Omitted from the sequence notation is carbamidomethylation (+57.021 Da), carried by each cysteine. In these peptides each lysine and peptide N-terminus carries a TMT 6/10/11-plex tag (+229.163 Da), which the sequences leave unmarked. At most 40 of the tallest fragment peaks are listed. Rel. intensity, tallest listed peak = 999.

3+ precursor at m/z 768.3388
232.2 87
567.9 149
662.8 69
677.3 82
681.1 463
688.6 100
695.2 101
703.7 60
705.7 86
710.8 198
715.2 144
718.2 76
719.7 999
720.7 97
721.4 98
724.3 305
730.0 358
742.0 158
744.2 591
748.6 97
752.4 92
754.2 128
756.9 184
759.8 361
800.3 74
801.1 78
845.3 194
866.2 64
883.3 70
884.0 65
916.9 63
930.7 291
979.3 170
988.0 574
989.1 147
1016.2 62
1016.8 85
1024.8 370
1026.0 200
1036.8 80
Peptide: SISCVS[+79.9663]PEREENMENGR (confidence 70%); alternatively SIS[+79.9663]CVSPEREENMENGR (confidence 15%); alternatively S[+79.9663]ISCVSPEREENMENGR (confidence 10%)
The doubt is over which residue is modified.
Precursor neutral mass: 2301.995 Da
Identified fragments for the first candidate: 232.2 is y2, 567.9 is y9^2, 677.3 is b4, 681.1 is y11^2, 800.3 is b12-H3PO4^2, 845.3 is b6-H3PO4 or y14-H3PO4^2, 866.2 is b13-H3PO4^2, 930.7 is b14-H3PO4^2, 979.3 is b14^2, 1016.2 is b16-H3PO4^2, 1036.8 is b15^2

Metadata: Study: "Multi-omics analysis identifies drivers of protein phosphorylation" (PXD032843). Taxon: Mus musculus. Protein digestion was performed with trypsin. The experiment used CID for fragmentation. MS2 resolution: low (0.5 m/z tolerance).